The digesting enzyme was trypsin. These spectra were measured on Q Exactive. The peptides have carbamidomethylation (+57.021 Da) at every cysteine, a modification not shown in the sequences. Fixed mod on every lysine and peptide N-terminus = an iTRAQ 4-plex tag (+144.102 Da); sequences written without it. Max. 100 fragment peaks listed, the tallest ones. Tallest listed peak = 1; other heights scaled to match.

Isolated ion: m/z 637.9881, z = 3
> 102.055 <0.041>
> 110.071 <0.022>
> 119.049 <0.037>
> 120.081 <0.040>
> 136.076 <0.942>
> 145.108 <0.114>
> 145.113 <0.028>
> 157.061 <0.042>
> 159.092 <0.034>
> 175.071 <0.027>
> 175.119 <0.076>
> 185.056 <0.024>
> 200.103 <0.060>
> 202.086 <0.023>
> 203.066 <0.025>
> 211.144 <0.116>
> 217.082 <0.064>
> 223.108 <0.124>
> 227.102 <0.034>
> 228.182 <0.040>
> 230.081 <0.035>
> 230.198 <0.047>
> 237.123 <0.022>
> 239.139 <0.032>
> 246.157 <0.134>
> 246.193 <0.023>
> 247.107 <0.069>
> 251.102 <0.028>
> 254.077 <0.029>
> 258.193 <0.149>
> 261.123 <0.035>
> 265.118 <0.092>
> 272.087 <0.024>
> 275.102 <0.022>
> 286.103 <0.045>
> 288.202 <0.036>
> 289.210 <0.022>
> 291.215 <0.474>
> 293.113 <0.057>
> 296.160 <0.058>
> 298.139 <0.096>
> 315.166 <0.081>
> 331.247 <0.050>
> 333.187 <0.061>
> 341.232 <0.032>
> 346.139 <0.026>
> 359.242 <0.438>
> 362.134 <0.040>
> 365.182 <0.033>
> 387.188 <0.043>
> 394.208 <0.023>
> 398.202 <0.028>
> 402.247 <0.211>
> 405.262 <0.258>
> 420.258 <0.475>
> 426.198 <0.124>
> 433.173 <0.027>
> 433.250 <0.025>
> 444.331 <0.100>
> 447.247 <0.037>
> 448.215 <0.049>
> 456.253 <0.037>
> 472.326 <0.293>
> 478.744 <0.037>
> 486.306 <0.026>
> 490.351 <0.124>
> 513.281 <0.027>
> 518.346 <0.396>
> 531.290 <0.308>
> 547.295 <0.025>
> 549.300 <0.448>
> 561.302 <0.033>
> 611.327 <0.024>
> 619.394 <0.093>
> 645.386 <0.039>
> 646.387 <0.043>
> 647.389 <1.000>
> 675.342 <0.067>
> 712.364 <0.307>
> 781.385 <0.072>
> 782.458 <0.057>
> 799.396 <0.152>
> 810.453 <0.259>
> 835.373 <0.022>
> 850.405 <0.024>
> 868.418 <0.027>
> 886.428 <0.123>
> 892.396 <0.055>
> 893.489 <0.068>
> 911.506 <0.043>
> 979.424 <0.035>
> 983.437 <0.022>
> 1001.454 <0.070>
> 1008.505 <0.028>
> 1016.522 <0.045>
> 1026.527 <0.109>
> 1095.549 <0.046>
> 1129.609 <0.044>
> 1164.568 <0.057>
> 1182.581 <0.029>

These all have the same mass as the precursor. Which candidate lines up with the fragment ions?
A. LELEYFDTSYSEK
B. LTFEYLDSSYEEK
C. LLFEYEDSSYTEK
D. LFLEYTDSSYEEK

Select D (LFLEYTDSSYEEK).

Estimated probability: 99%
Assignments: 102.06 -> Imm-E, 120.08 -> Imm-F, 136.08 -> Imm-Y, 145.11 -> intact tag, 157.06 -> SS-H2O internal, 175.07 -> SS internal, 185.06 -> DS-H2O internal, 203.07 -> DS internal, 217.08 -> TD internal, 223.11 -> SY-CO internal, 230.20 -> a1+, 237.12 -> YT-CO internal, 247.11 -> YT-H2O internal, 251.10 -> SY internal, 258.19 -> b1+, 265.12 -> YT internal, 275.10 -> EY-H2O internal, 291.22 -> y1+, 293.11 -> EY internal, 402.25 -> y2-H2O+, 405.26 -> b2+, 420.26 -> y2+, 490.35 -> a3+, 518.35 -> b3+, 531.29 -> y3-H2O+, 549.30 -> y3+, 619.39 -> a4+, 647.39 -> b4+, 712.36 -> y4+, 781.39 -> y5-H2O+, 782.46 -> a5+, 799.40 -> y5+, 810.45 -> b5+, 868.42 -> y6-H2O+, 886.43 -> y6+, 893.49 -> b6-H2O+, 911.51 -> b6+, 983.44 -> y7-H2O+, 1001.45 -> y7+, 1026.53 -> b7+, 1095.55 -> b8-H2O+, 1182.58 -> b9-H2O+